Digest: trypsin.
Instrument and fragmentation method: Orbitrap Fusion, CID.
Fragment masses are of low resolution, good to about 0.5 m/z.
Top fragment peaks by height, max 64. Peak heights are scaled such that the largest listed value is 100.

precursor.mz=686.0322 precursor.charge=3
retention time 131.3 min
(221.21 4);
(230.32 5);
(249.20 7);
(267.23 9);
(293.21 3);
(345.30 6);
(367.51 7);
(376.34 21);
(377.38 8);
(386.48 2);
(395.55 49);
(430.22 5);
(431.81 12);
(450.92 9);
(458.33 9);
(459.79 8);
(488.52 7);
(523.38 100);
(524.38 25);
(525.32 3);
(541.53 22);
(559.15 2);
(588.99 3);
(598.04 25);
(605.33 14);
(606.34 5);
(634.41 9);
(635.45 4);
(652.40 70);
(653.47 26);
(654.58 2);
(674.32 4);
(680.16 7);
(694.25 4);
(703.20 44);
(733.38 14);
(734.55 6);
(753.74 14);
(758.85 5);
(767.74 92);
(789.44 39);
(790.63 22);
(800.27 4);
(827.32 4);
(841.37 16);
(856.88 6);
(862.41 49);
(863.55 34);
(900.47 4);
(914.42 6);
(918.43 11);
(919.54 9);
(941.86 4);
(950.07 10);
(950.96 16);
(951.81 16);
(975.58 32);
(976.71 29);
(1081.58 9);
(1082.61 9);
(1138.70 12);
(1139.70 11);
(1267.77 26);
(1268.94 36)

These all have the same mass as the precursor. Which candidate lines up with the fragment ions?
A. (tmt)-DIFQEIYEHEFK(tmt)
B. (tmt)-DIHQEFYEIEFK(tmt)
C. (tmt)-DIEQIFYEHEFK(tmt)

Choice A, (tmt)-DIFQEIYEHEFK(tmt). The counts of b and y ions that match are 23 for A, 10 for B and 19 for C.

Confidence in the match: 99%
Peaks accounted for:
b(1)+: 345.30
y(1)+: 376.34
y(4)++: 395.55
a(2)+: 430.22
b(5)++: 431.81
b(2)+: 458.33
y(5)++: 459.79
b(6)++: 488.52
y(2)+: 523.38
y(2)+ M+1: 524.38
y(6)++: 541.53
y(7)-H2O++: 588.99
y(7)++: 598.04
b(3)+: 605.33
b(3)+ M+1: 606.34
b(8)++ or y(3)-H2O+: 634.41
y(3)+: 652.40
y(3)+ M+1: 653.47
parent-H2O+++: 680.16
b(9)++: 703.20
b(4)+: 733.38
b(4)+ M+1: 734.55
b(10)++: 767.74
y(4)+: 789.44
y(4)+ M+1: 790.63
b(11)++: 841.37
b(5)+: 862.41
b(5)+ M+1: 863.55
y(5)-H2O+: 900.47
y(5)+: 918.43
b(6)+: 975.58
y(6)+: 1081.58
b(7)+: 1138.70
b(8)+: 1267.77